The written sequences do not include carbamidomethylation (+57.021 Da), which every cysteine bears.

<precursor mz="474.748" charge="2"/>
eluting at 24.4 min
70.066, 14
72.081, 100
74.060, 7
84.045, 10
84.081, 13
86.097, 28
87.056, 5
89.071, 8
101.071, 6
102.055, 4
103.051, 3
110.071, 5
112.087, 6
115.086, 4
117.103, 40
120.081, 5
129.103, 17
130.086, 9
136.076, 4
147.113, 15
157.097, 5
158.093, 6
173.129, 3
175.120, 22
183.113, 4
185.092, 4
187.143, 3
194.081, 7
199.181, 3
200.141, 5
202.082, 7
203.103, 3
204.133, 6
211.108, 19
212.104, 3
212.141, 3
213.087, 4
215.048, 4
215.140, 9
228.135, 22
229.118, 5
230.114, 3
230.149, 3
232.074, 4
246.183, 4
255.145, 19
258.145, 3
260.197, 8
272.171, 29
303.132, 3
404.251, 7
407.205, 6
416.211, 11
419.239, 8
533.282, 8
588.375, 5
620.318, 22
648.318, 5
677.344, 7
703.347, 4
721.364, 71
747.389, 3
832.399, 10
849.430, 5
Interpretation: VQTSNFPR (confidence 99%)
Formula: C41H65N13O13
Calculated monoisotopic mass: 947.4825 Da
Cleavages seen: 7 of 7
Source protein: Guanylate-binding protein 6 (GBP6, Q6ZN66)
Protein positions: 214-221
Precursor neutral mass: 947.481 Da
Residues whose order the peaks leave open: none
Fragment ions: 70.066: immonium P, 72.081: immonium V, 74.060: immonium T, 84.045: immonium Q-NH3, 87.056: immonium N, 101.071: immonium Q, 112.087: immonium R-NH3, 120.081: immonium F, 158.093: y1-NH3, 175.120: y1, 200.141: a2, 202.082: internal-SN, 211.108: b2-NH3, 212.104: internal-QT-H2O, 228.135: b2, 230.114: internal-QT, 255.145: y2-NH3, 272.171: y2, 303.132: internal-TSN, 416.211: b4, 419.239: y3, 533.282: y4, 620.318: y5, 703.347: y6-H2O, 721.364: y6, 832.399: y7-NH3, 849.430: y7

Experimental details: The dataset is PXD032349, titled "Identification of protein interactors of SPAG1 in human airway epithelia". This one is from Homo sapiens. Digestion of the proteins employed trypsin. Peptides were fragmented with HCD and the spectra were recorded on Q Exactive HF.